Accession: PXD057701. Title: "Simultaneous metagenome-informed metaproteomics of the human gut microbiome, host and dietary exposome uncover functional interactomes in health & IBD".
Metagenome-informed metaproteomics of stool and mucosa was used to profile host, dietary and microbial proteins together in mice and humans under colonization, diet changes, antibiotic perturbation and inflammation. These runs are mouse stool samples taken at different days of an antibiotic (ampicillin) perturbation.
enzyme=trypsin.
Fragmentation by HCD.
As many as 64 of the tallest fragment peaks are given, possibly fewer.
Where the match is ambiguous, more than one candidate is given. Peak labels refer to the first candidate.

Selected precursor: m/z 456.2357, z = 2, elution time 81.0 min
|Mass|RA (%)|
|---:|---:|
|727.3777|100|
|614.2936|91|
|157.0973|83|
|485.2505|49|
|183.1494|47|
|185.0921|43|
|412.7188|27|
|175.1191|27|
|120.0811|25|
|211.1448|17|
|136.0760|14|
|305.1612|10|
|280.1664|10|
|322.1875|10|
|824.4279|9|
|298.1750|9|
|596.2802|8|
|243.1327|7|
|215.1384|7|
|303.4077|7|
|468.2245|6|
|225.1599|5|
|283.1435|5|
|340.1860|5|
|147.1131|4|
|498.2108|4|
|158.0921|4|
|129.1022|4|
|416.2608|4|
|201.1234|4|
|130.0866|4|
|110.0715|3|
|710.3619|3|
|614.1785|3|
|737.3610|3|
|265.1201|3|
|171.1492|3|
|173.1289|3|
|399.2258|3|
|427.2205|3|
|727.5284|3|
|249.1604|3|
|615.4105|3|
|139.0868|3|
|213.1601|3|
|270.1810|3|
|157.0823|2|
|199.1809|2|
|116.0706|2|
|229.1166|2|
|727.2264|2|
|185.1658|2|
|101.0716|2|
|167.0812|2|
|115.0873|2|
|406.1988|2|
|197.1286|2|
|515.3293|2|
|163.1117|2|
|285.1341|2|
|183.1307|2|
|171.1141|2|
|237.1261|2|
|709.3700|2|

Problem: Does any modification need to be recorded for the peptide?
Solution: No, none.

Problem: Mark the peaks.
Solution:
  175.1191 y1
  322.1875 y2
  485.2505 y3
  614.2936 y4
  727.3777 y5
  824.4279 y6
  412.7188 y6 2+
  185.0921 b2
  298.1750 b3
  427.2205 b4
  158.0921 y1-NH3
  305.1612 y2-NH3
  468.2245 y3-NH3
  596.2802 y4-H2O
  709.3700 y5-H2O
  167.0812 b2-H2O
  280.1664 b3-H2O
  157.0973 a2
  270.1810 a3
  399.2258 a4
  183.1494 PL-CO internal
  211.1448 PL internal
  215.1384 LE-CO internal
  243.1327 LE internal
  340.1860 PLE internal
  406.1988 LEY internal
  120.0811 immonium F
  136.0760 immonium Y

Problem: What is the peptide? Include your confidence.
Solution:
1) SPLEYFR 0.99

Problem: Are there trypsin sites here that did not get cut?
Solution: None.

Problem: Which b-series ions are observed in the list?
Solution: b2, b3 and b4.

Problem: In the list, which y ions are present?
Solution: y1, y2, y3, y4, y5 and y6.

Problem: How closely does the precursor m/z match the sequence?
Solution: m/z calculated: 456.2347. Resulting error: +2.2 ppm.